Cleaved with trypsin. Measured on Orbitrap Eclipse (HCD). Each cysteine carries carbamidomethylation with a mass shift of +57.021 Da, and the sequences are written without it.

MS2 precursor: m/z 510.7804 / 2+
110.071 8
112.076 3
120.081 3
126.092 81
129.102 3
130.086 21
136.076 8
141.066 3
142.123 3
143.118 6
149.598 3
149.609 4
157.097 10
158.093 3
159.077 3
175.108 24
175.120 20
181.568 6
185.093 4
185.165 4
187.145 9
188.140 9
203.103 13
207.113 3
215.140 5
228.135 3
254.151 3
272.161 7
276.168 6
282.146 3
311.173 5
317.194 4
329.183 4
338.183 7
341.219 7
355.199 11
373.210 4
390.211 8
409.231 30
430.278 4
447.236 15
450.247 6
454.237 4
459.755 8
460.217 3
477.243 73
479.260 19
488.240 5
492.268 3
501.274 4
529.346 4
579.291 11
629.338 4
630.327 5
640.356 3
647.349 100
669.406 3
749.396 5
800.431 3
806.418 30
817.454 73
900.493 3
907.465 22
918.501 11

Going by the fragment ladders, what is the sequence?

The precursor sits at m/z 510.7804 with charge 2+, so the neutral mass is 1019.546 Da.

y-ion ladder, read starting at the C-terminus, from H2O plus a proton (19.018):
y1 175.120: +156.102 = R
y3 450.247: +275.127 = possibly F + Q, or K + M(+15.99)
y4 579.291: +129.044 = E
y(n) 749.396: +170.105 = possibly A + V, or G + L/I
y(n) 806.418: +57.022 = G
y(n) 907.465: +101.047 = T
From the last y ion to the whole peptide (MH+): 113.09 = L/I

b series | from N-terminus | start H+ (1.007):
b2 215.140: +214.133 = possibly L/I + T
b3 272.161: +57.021 = G

The steps fix LTG[gap 170.105]E[gap 275.127]R, where a mass stands for residues that they leave open. Each L may be isoleucine.

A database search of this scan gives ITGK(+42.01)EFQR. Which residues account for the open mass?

Gap 170.105 -> K(+42.01) (170.106)
Gap 275.127 -> FQ (275.127)
Calculated mass 1019.540 Da; observed 1019.546 Da.

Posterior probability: 99%
Matched peaks:
F immonium: 120.081
K(ac)-NH3 immonium: 126.092
K(ac) immonium: 143.118
y1-NH3: 158.093
y1: 175.120
a2: 187.145
b2: 215.140
b3-H2O: 254.151
b3: 272.161
y3: 450.247
y7²⁺: 454.237
y4: 579.291
y5: 749.396
y6: 806.418
y7: 907.465